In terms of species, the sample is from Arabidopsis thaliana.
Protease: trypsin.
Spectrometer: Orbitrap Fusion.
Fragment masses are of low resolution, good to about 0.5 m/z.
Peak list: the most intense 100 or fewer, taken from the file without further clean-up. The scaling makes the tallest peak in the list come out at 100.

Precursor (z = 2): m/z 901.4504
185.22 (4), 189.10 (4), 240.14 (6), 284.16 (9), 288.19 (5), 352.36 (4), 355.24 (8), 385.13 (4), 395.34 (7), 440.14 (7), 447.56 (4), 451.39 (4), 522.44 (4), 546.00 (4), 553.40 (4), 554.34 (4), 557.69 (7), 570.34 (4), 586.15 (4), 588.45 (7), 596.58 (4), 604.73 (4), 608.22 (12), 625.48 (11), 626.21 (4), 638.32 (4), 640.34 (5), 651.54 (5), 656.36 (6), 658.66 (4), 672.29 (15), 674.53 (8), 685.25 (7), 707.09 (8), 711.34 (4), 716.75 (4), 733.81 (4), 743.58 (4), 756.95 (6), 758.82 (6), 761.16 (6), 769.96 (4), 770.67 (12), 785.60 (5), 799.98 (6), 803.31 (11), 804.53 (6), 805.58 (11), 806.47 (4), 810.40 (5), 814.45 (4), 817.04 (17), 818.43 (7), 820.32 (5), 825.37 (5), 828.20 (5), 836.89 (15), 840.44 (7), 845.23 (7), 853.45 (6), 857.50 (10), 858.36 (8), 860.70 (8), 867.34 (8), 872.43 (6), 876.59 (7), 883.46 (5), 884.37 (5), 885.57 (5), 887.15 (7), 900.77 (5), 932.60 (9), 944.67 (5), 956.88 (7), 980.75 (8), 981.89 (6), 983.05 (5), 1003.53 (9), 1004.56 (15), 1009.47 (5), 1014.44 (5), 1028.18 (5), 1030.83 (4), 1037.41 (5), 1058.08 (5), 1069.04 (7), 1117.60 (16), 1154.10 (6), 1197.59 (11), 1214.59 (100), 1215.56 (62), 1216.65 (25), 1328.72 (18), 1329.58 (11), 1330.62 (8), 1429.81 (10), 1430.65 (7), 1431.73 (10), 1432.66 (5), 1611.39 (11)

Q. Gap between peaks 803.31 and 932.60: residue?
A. A difference of 129.29 is observed; it matches glutamate (E), residue mass 129.04.

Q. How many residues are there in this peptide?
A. Residue count: 17.

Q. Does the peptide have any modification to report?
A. Modifications to report: none.

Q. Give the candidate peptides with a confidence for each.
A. ISTATNPNAEESADLLR (prob. 99%)

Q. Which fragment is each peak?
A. 288.19 (y2), 674.53 (y6), 803.31 (y7), 932.60 (y8), 1003.53 (y9), 1117.60 (y10), 1214.59 (y11), 1328.72 (y12), 1429.81 (y13), 588.45 (b6), 284.16 (b3-H2O), 355.24 (b4-H2O), 853.45 (b9-NH3), 1197.59 (b12-H2O or y11-NH3), 1329.58 (y12 isotope), 1430.65 (y13 isotope)